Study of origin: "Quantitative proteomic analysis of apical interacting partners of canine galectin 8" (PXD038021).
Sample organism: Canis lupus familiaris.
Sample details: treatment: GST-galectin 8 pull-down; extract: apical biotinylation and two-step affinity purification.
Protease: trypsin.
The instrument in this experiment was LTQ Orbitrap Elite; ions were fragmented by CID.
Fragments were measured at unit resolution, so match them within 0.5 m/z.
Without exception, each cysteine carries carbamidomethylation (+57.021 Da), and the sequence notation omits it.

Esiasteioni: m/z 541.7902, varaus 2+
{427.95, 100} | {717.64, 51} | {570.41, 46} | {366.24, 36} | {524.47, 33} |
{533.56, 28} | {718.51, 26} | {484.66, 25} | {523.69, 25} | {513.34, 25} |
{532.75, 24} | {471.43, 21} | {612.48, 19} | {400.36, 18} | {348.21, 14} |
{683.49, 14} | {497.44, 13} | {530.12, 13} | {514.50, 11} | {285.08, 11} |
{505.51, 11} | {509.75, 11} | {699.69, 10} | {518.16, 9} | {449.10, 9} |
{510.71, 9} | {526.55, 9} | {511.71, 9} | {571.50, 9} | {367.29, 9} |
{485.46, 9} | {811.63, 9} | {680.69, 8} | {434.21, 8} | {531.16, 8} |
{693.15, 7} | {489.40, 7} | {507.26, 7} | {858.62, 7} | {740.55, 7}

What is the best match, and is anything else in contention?
1) DIHFVAGAPR (0.99)

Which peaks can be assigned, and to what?
400.36: y4
471.43: y5
570.41: y6
717.64: y7
427.95: y8^2+
484.66: y9^2+
366.24: b3
513.34: b4
612.48: b5
683.49: b6
740.55: b7
811.63: b8
348.21: b3-18
367.29: b3 isotope
514.50: b4 isotope
571.50: y6 isotope
718.51: y7 isotope